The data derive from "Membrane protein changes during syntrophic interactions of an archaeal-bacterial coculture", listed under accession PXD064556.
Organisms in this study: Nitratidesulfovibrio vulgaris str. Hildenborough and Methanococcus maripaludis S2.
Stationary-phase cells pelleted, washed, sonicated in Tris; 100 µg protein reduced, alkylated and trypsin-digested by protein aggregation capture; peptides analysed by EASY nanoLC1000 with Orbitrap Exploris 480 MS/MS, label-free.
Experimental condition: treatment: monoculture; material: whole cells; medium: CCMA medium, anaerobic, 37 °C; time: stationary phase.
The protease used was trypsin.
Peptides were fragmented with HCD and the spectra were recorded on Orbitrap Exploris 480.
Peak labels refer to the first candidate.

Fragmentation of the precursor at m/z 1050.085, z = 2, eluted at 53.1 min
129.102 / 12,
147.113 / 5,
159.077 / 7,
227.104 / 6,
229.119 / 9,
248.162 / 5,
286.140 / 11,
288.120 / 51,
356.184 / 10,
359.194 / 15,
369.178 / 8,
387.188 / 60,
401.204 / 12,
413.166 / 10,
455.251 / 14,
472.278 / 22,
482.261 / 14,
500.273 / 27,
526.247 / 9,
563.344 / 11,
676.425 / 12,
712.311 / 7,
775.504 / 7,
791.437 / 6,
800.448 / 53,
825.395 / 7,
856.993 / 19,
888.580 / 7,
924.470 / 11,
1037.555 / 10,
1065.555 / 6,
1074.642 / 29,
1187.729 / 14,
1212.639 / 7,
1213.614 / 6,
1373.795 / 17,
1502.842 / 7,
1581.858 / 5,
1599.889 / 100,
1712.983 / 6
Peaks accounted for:
129.102 y1-18
147.113 y1
159.077 b2
227.104 int(PE)
229.119 int(EV)
248.162 y2
286.140 int(GEV)
288.120 b3
359.194 a4
369.178 b4-18
387.188 b4
413.166 int(PEGE)
472.278 a5
482.261 b5-18
500.273 b5
563.344 y5
676.425 y6
775.504 y7
791.437 y15-18(2+)
800.448 y15(2+)
856.993 y16(2+)
888.580 y8
1074.642 y10
1187.729 y11
1373.795 y13
1502.842 y14
1599.889 y15
1712.983 y16
Proposed peptides:
1. TGEVLPEGEIGELVITTLTK	confident
Molecular formula: C93H159N21O33
Matched intensity: 84%
Cleavages seen: 14 of 19
Neutral mass: 2098.155 Da